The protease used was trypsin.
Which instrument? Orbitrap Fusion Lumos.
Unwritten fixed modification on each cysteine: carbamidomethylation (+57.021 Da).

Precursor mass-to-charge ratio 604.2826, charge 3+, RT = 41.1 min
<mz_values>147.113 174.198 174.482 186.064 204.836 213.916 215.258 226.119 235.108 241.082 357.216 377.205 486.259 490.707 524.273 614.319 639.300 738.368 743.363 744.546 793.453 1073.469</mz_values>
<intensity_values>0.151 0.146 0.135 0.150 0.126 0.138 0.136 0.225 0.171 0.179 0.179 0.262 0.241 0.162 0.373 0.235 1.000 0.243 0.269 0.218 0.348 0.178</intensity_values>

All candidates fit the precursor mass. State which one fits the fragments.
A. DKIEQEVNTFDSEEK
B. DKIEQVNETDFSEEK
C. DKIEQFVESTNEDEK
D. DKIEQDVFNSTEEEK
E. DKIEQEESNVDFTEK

Option E: DKIEQEESNVDFTEK. b and y ions matched in the spectrum: 5 for A, 5 for B, 4 for C, 5 for D and 10 for E.

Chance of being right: 0.99
Peak annotations: 147.113 (y1); 377.205 (y3); 524.273 (y4); 639.300 (y5); 738.368 (y6); 357.216 (b3); 486.259 (b4); 614.319 (b5); 743.363 (b6); 1073.469 (b9); 226.119 (b2-H2O)